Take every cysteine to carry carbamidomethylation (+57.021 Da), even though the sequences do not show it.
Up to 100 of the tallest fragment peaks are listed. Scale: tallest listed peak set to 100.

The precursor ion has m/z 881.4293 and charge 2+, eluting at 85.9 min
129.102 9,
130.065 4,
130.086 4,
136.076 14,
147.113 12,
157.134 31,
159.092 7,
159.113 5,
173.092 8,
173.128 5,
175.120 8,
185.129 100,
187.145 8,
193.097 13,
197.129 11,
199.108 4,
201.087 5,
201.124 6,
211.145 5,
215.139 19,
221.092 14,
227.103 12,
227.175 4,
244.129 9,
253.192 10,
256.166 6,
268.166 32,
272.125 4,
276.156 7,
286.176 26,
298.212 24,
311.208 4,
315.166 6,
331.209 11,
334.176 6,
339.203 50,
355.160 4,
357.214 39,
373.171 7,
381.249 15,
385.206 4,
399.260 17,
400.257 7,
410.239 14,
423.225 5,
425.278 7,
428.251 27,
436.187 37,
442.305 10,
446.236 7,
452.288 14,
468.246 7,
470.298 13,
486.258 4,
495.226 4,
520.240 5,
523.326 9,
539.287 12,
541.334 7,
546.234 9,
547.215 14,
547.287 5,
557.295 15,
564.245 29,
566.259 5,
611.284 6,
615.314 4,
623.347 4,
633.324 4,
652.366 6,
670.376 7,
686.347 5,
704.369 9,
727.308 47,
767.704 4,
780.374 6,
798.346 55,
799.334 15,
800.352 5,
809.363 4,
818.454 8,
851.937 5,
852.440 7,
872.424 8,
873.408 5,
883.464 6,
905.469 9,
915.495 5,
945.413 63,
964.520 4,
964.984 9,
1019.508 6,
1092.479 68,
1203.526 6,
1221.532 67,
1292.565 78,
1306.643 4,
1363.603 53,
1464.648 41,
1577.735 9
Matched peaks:
147.11 → y1 +K
276.16 → y2 +E
436.19 → y3 +C
564.25 → y4 +Q
727.31 → y5 +Y
798.35 → y6 +A
945.41 → y7 +F
1092.48 → y8 +F
1221.53 → y9 +E
1292.57 → y10 +A
1363.60 → y11 +A
1464.65 → y12 +T
1577.74 → y13 +L
185.13 → b2 +IA
298.21 → b3 +L
399.26 → b4 +T
470.30 → b5 +A
541.33 → b6 +A
670.38 → b7 +E
964.52 → b9 +FF
129.10 → y1-H2O
130.09 → y1-NH3
546.23 → y4-H2O
547.22 → y4-NH3
1203.53 → y9-H2O
381.25 → b4-H2O
452.29 → b5-H2O
523.33 → b6-H2O
652.37 → b7-H2O
157.13 → a2
442.31 → a5
872.42 → parent-H2O²⁺
173.09 → int TA
187.15 → int LT-CO
197.13 → int LT-H2O
201.09 → int AE
215.14 → int LT
244.13 → int TAA
268.17 → int ALT-H2O
272.13 → int AAE
286.18 → int ALT
357.21 → int ALTA
373.17 → int TAAE
495.23 → int AEFF
136.08 → immonium Y
Top hit: IALTAAEFFAYQCEK
Match confidence: very high
Modifications: only the fixed ones
Chemical formula: C81H120N18O24S
Mass error: -0.2 ppm
Share of listed intensity explained: 71%
Cleavages seen: 13 of 14
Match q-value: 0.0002
Protein: ATP-synt_ab domain-containing protein (WBGene00108325, A0A2A6D199)
Position in protein: 24-38
Species: Pristionchus pacificus
Observed mass: 1760.844 Da

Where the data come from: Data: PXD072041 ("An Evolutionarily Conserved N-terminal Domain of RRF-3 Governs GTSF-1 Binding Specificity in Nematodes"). The study covers Caenorhabditis briggsae and Pristionchus pacificus. Conditions of this sample: material: whole animals (gravid adults); genotype: wild type; treatment: IgG control (rabbit IgG); time: adult; extract: immunoprecipitation. Proteins were cut into peptides with trypsin. Acquisition: HCD on Q Exactive Plus.